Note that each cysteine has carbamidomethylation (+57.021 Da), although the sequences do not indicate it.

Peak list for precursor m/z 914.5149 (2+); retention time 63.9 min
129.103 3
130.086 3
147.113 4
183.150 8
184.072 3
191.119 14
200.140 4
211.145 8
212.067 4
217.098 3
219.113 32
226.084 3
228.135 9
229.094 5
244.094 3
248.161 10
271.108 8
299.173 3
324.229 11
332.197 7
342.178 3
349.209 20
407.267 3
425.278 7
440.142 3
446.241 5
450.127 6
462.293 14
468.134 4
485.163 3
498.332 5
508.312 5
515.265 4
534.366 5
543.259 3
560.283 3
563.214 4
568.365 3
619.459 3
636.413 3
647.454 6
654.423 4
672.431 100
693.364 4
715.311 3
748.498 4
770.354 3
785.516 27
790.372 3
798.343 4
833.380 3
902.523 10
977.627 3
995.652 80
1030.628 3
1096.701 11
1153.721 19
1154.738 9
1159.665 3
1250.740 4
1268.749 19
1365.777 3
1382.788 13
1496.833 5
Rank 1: FALNNN(+0.98)GTPILPLLTTK
Match confidence: 99%
Chemical formula: C84H138N20O25 | Calculated mass: 1827.0142 Da | Precursor mass error: +0.6 ppm | Share of listed intensity explained: 82% | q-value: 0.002 | From protein: Thymidylate synthase (FUG_LOCUS257824, A0A4E9DYF5) | Residues: 59-75 | Species: Gibberella zeae
Matched peaks:
147.113 y1
248.161 y2
349.209 y3
462.293 y4
672.431 y6
785.516 y7
995.652 y9
498.332 y9^2+
1096.701 y10
1153.721 y11
1268.749 y12
1382.788 y13
1496.833 y14
219.113 b2
332.197 b3
446.241 b4
560.283 b5
833.380 b8
129.103 y1-H2O
130.086 y1-NH3
654.423 y6-H2O
1250.740 y12-H2O
1365.777 y13-NH3
543.259 b5-NH3
715.311 b7-NH3
191.119 a2
183.150 internal-PI-CO
200.140 internal-LN-CO
211.145 internal-PI
228.135 internal-LN
229.094 internal-NN
299.173 internal-ALN
324.229 internal-PIL
342.178 internal-LNN
425.278 internal-TPIL
534.366 internal-PILPL
647.454 internal-PILPLL

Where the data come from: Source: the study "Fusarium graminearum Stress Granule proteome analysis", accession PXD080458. The origin of the sample is Fusarium graminearum. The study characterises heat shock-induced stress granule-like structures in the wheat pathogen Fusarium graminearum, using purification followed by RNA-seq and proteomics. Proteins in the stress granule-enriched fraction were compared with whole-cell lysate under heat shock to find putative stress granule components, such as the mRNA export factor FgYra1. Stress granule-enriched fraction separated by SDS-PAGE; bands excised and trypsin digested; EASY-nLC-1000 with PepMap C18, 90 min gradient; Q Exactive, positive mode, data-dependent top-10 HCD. Recorded for this sample: extract: stress granule-enriched fraction. Peptides were generated by digestion with trypsin. Instrument for these spectra: Q Exactive.